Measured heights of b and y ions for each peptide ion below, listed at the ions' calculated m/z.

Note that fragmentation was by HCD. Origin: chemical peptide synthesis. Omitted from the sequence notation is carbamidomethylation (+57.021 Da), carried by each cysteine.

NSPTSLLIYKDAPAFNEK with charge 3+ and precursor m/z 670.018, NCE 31
147.113 222 (y1) / 202.082 501 (b2) / 276.155 82 (y2) / 299.135 38 (b3) / 353.182 182 (y6++) / 390.198 172 (y3) /
510.261 140 (y9++) / 537.267 157 (y4) / 591.793 179 (y10++) / 608.304 89 (y5) / 648.335 197 (y11++) / 652.348 34 (b12++) /
704.877 237 (y12++) / 705.357 777 (y6) / 736.393 17 (b14++) / 761.419 117 (y13++) / 776.394 364 (y7) / 804.935 439 (y14++) /
809.927 29 (b15++) / 855.459 550 (y15++) / 891.421 495 (y8) / 903.985 999 (y16++) / 947.501 52 (y17++) / 989.530 25 (b9) /
1019.516 249 (y9) / 1182.579 439 (y10) / 1295.663 229 (y11) / 1408.747 96 (y12) / 1608.863 17 (y14)

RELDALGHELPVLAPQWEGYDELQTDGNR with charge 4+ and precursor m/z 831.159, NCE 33
175.119 81 (y1) / 289.162 14 (y2) / 346.183 481 (y3) / 446.735 171 (b8++) / 461.210 127 (y4) / 511.257 786 (b9++) /
514.262 124 (b4) / 562.258 319 (y5) / 567.799 999 (b10++) / 585.299 13 (b5) / 616.325 440 (b11++) / 642.679 20 (b17+++) /
665.859 811 (b12++) / 690.317 371 (y6) / 698.383 54 (b6) / 722.401 552 (b13++) / 755.405 124 (b7) / 757.920 638 (b14++) /
803.401 248 (y7) / 870.476 178 (b16++) / 892.464 83 (b8) / 904.398 21 (y15++) / 932.443 228 (y8) / 963.515 38 (b17++) /
1021.506 176 (b9) / 1028.036 27 (b18++) / 1047.470 324 (y9) / 1056.547 15 (b19++) / 1134.590 355 (b10) / 1210.533 111 (y10) /
1267.555 472 (y11) / 1330.711 57 (b12) / 1396.598 138 (y12) / 1443.795 59 (b13) / 1514.833 153 (b14) / 1582.677 78 (y13)

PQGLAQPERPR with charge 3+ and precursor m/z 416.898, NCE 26
175.119 40 (y1) / 214.640 12 (y3++) / 226.119 149 (b2) / 272.172 21 (y2) / 283.140 13 (b3) / 327.688 33 (y5++) /
391.717 9 (y6++) / 396.224 13 (b4) / 427.236 68 (y7++) / 428.273 15 (y3) / 483.778 48 (y8++) / 512.288 999 (y9++) /
576.318 621 (y10++) / 654.368 23 (y5)

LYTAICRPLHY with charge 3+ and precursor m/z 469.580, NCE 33
182.081 199 (y1) / 277.155 188 (b2) / 319.140 507 (y2) / 378.202 19 (b3) / 423.208 65 (y6++) / 432.224 29 (y3) /
449.239 21 (b4) / 479.750 368 (y7++) / 515.269 381 (y8++) / 529.277 117 (y4) / 565.792 999 (y9++) / 647.324 262 (y10++) /
685.378 132 (y5) / 845.409 801 (y6) / 958.493 509 (y7) / 975.508 149 (b8) / 1029.530 372 (y8) / 1130.578 97 (y9)

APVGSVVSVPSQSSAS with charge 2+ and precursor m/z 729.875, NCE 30
106.050 48 (y1) / 169.097 118 (b2) / 177.087 165 (y2) / 264.119 47 (y3) / 268.166 89 (b3) / 325.187 82 (b4) /
351.151 78 (y4) / 412.219 138 (b5) / 479.210 50 (y5) / 511.287 298 (b6) / 566.242 29 (y6) / 610.356 313 (b7) /
663.294 952 (y7) / 697.388 262 (b8) / 762.363 57 (y8) / 796.456 999 (b9) / 980.541 86 (b11) / 1108.600 30 (b12)

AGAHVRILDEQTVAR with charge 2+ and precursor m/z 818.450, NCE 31
175.119 360 (y1) / 337.162 130 (b4) / 345.224 46 (y3) / 436.230 109 (b5) / 574.331 134 (y5) / 592.331 58 (b6) /
595.817 56 (b11++) / 646.341 118 (b12++) / 703.373 999 (y6) / 731.394 100 (b14++) / 754.421 160 (y13++) / 931.484 67 (y8) /
933.526 931 (b9) / 1044.568 113 (y9) / 1062.569 110 (b10) / 1190.628 53 (b11) / 1461.781 115 (b14)

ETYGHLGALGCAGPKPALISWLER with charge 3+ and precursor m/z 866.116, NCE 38
175.119 248 (y1) / 231.098 63 (b2) / 304.162 26 (y2) / 351.166 13 (b6++) / 417.246 42 (y3) / 542.811 19 (y9++) /
588.241 170 (b5) / 603.325 54 (y4) / 683.896 35 (y12++) / 690.357 176 (y5) / 701.325 92 (b6) / 719.414 44 (y13++) /
758.347 55 (b7) / 799.430 42 (y14++) / 803.441 140 (y6) / 827.940 93 (y15++) / 829.384 79 (b8) / 884.482 63 (y16++) /
916.525 117 (y7) / 920.001 32 (y17++) / 942.468 41 (b9) / 948.512 251 (y18++) / 987.562 116 (y8) / 999.489 32 (b10) /
1005.054 146 (y19++) / 1073.583 23 (y20++) / 1084.615 999 (y9) / 1102.094 18 (y21++) / 1159.520 24 (b11) / 1230.557 12 (b12) /
1287.579 34 (b13) / 1309.763 139 (y11) / 1366.784 171 (y12) / 1437.821 70 (y13) / 1654.873 43 (y15)

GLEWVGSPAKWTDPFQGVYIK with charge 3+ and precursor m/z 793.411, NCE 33
147.113 281 (y1) / 171.113 591 (b2) / 260.197 164 (y2) / 300.155 390 (b3) / 354.208 55 (y6++) / 423.260 325 (y3) /
476.269 180 (y8++) / 486.235 255 (b4) / 522.329 41 (y4) / 579.350 237 (y5) / 585.303 88 (b5) / 707.409 192 (y6) /
729.357 50 (b7) / 741.393 109 (y12++) / 825.438 180 (y14++) / 854.477 117 (y7) / 868.954 59 (y15++) / 897.446 150 (b9) /
897.465 150 (y16++) / 946.999 157 (y17++) / 951.530 999 (y8) / 1040.039 85 (y18++) / 1066.557 149 (y9) / 1116.560 53 (b20++) /
1167.604 240 (y10) / 1211.621 52 (b11) / 1353.684 302 (y11) / 1481.779 47 (y12)

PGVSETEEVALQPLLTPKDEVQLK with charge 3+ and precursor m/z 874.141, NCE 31
147.113 265 (y1) / 155.081 689 (b2) / 244.166 29 (y4++) / 254.150 486 (b3) / 260.197 301 (y2) / 341.182 225 (b4) /
388.255 139 (y3) / 430.248 34 (y7++) / 470.225 350 (b5) / 478.774 253 (y8++) / 487.324 103 (y4) / 529.298 175 (y9++) /
571.272 168 (b6) / 585.840 48 (y10++) / 616.366 136 (y5) / 642.382 17 (y11++) / 690.909 856 (y12++) / 700.315 176 (b7) /
731.393 135 (y6) / 754.938 88 (y13++) / 811.480 136 (y14++) / 829.357 488 (b8) / 846.998 213 (y15++) / 896.533 131 (y16++) /
928.426 491 (b9) / 956.541 827 (y8) / 961.054 117 (y17++) / 999.463 744 (b10) / 1025.575 104 (y18++) / 1057.589 505 (y9) /
1067.549 46 (b20++) / 1076.099 142 (y19++) / 1112.547 280 (b11) / 1117.083 27 (b21++) / 1140.620 42 (y20++) / 1170.673 261 (y10) /
1181.113 34 (b22++) / 1184.136 137 (y21++) / 1240.606 373 (b12) / 1283.757 73 (y11) / 1380.810 999 (y12) / 1450.742 36 (b14) /
1508.868 59 (y13) / 1621.952 29 (y14) / 1692.990 31 (y15)

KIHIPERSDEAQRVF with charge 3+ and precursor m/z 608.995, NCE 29
166.086 113 (y1) / 242.186 47 (b2) / 379.245 84 (b3) / 492.329 72 (b4) / 538.796 75 (b9++) / 549.314 18 (y4) /
554.281 53 (y9++) / 603.317 220 (b10++) / 620.352 34 (y5) / 667.328 999 (y11++) / 723.870 439 (y12++) / 749.394 72 (y6) /
792.400 778 (y13++) / 848.942 235 (y14++)

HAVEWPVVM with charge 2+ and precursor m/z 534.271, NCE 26
150.058 352 (y1) / 249.127 561 (y2) / 360.677 679 (b6++) / 410.211 143 (b7++) / 445.248 114 (y4) / 623.294 299 (b5) /
819.415 999 (b7) / 918.483 253 (b8)

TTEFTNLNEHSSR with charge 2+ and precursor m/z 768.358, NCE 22
175.119 77 (y1) / 203.103 176 (b2) / 262.151 152 (y2) / 332.145 335 (b3) / 349.183 380 (y3) / 479.214 163 (b4) /
486.242 280 (y4) / 529.255 88 (y9++) / 580.261 138 (b5) / 602.789 678 (y10++) / 615.284 267 (y5) / 667.310 999 (y11++) /
694.304 72 (b6) / 717.834 247 (y12++) / 729.327 689 (y6) / 807.388 168 (b7) / 842.411 306 (y7) / 956.454 613 (y8) /
1050.474 90 (b9) / 1057.502 738 (y9) / 1187.533 172 (b10) / 1204.571 257 (y10) / 1274.565 124 (b11) / 1333.613 177 (y11)

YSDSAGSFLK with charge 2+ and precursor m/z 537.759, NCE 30
147.113 212 (y1) / 251.103 422 (b2) / 260.197 91 (y2) / 366.130 91 (b3) / 407.265 71 (y3) / 453.162 33 (b4) /
494.297 30 (y4) / 551.319 321 (y5) / 622.356 260 (y6) / 709.388 435 (y7) / 824.415 999 (y8) / 911.447 970 (y9)

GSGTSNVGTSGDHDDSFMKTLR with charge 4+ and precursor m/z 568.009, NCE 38
145.061 370 (b2) / 175.119 538 (y1) / 202.082 613 (b3) / 259.176 58 (y4++) / 288.203 184 (y2) / 303.130 88 (b4) /
389.251 511 (y3) / 417.205 56 (y10+++) / 441.747 219 (y7++) / 499.260 53 (y8++) / 503.565 147 (y13+++) / 517.346 574 (y4) /
537.247 93 (y14+++) / 556.255 130 (y15+++) / 556.774 83 (y9++) / 625.303 720 (y10++) / 627.292 202 (y17+++) / 648.386 450 (y5) /
682.817 135 (y11++) / 711.328 428 (y12++) / 754.844 664 (y13++) / 795.455 143 (y6) / 805.367 286 (y14++) / 833.878 999 (y15++) /
882.487 320 (y7) / 883.412 229 (y16++) / 997.514 338 (y8) / 1112.541 384 (y9) / 1249.599 109 (y10) / 1508.680 45 (y13)